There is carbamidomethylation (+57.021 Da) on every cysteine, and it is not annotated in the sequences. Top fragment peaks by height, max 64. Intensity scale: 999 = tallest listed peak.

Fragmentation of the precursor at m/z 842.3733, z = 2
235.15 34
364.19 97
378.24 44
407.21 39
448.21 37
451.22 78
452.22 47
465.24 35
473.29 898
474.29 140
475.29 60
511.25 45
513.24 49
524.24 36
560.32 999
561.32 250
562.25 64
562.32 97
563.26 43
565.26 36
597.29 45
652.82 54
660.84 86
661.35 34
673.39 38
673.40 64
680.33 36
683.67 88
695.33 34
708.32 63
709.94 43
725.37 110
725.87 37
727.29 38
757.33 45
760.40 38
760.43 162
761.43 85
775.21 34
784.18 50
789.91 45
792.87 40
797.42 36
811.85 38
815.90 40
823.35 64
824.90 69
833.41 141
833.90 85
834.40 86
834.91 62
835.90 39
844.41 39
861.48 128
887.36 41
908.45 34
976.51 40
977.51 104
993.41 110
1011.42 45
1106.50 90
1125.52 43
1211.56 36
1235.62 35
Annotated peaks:
473.29  y4
560.32  y5 +S
673.40  y6 +I
760.43  y7 +S
861.48  y8 +T
976.51  y9 +D
660.84  y12++ +SEQ
725.37  y13++ +E
235.15  b2 +SF
364.19  b3 +E
451.22  b4 +S
708.32  b6 +EQ
823.35  b7 +D
1011.42  b9 +TS
1211.56  b11 +IS
844.41  y8-NH3
993.41  b9-H2O
1106.50  b10-H2O
680.33  a6
833.41  precursor-H2O++
474.29  y4 iso1
561.32  y5 iso1
761.43  y7 iso1
Match: SFESEQDTSISPSNR
Estimated confidence: confident
Next best: none
Modifications: none | Chemical formula: C68H106N20O30 | Precursor error: -3.8 ppm | Backbone bonds with an ion: 9 of 14 | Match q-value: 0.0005 | From protein: Transcriptional regulator MIT1 (MIT1, P40002) | Protein positions: 142-156 | Species: Saccharomyces cerevisiae | Measured neutral mass: 1682.732 Da | Peptide ends: one end was not made by the enzyme

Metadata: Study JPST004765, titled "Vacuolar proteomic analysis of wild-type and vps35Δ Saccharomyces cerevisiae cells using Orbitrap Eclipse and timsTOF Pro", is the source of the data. The biological material was derived from Saccharomyces cerevisiae. Conditions of this sample: strain: BY4741; material: isolated vacuoles; genotype: vps35 deletion; time: stationary phase. Proteolytic enzyme: trypsin. Fragments were measured at unit resolution, so match them within 0.5 m/z.